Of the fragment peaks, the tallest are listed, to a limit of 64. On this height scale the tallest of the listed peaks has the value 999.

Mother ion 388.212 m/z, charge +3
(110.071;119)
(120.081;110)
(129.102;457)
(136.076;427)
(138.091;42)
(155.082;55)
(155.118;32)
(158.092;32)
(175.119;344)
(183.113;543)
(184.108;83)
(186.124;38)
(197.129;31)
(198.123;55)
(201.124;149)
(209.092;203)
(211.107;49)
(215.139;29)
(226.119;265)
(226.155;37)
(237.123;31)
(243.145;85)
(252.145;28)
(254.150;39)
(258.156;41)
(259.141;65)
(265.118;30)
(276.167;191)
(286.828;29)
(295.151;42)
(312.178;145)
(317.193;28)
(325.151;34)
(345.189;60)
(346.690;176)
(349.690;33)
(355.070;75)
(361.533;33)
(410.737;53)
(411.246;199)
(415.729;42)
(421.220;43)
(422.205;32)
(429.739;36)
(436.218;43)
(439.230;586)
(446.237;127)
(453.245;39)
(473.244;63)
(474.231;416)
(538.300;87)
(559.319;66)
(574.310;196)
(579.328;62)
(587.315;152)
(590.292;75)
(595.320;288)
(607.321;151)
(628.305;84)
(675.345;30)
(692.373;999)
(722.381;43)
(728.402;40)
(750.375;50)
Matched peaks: y1+ at 175.119; y2+ at 276.167; y3+ at 439.230; y4+ at 538.300; y5+ at 595.320; y6+ at 692.373; y6++ at 346.690; y7++ at 410.737; y1-NH3+ at 158.092; y2-H2O+ at 258.156; y2-NH3+ at 259.141; y3-H2O+ at 421.220; y3-NH3+ at 422.205; y6-NH3+ at 675.345; b2-H2O+ at 211.107; b3-H2O+ at 325.151; b4-H2O+ at 453.245; b6-H2O+ at 607.321; a2+ at 201.124; int PG at 155.082; int KP at 226.155; int YT-CO at 237.123; int NK at 243.145; int PGV at 254.150; int YT at 265.118; imm. Y at 136.076
Rank 1: EVNKPGVYTR
Confidence in the match: confident, 99%
Alternatives: none
PTMs: none
Chemical formula: C51H83N15O16
Monoisotopic mass: 1161.6142 Da
Share of listed intensity explained: 50%
Bonds covered: 7 of 9
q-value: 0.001
From protein: Transmembrane protease serine 3 (TMPRSS3, P57727)
Position in protein: 427-436
Stretches of unproven order: E1-N3
Further peaks fit a co-eluting peptide: RTSEIYVHR, 3+, precursor 387.54. Ions: y2+ at 312.178; b3+ at 345.189; y3+ at 411.246; b4+ at 474.231; y4+ at 574.310; b5+ at 587.315; b6+ at 750.375

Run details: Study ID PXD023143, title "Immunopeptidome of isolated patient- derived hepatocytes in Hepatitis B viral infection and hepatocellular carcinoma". This sample is of Homo sapiens origin. Undigested sample; no protease applied. The fragmentation method was HCD, and the measurements were made on Orbitrap Fusion Lumos.